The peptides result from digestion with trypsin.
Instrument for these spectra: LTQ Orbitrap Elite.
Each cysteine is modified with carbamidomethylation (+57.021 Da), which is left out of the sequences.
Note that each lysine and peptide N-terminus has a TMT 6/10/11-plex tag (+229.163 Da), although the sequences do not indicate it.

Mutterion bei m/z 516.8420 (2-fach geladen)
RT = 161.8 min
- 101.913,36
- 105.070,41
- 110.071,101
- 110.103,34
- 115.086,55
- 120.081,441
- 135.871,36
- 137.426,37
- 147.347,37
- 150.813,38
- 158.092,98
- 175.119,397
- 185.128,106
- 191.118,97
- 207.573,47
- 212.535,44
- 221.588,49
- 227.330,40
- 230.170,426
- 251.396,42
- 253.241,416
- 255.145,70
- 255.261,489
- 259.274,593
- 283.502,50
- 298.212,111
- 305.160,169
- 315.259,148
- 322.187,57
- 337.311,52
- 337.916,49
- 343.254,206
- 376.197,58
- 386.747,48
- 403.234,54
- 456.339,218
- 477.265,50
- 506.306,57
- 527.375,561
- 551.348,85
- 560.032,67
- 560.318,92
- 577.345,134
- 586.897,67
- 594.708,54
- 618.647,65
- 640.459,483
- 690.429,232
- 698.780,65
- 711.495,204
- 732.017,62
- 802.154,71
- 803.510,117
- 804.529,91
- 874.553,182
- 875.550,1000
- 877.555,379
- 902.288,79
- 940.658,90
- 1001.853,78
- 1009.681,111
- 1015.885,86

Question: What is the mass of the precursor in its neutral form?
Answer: The expression (m/z − 1.00728) × 2 evaluates to 1031.669 Da.

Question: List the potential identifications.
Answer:
1) LLALAFR (prob. 99%)

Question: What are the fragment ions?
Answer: 175.12: y(1) | 322.19: y(2) | 506.31: y(4) | 577.35: y(5) | 690.43: y(6) | 343.25: b(1) | 456.34: b(2) | 527.38: b(3) | 640.46: b(4) | 711.50: b(5) | 158.09: y(1)-NH3 | 305.16: y(2)-NH3 | 376.20: y(3)-NH3 | 560.32: y(5)-NH3 | 315.26: a(1) | 298.21: internal LAL | 403.23: internal ALAF | 120.08: imm. F | 230.17: whole tag

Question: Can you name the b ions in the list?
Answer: b1, b2, b3, b4 and b5.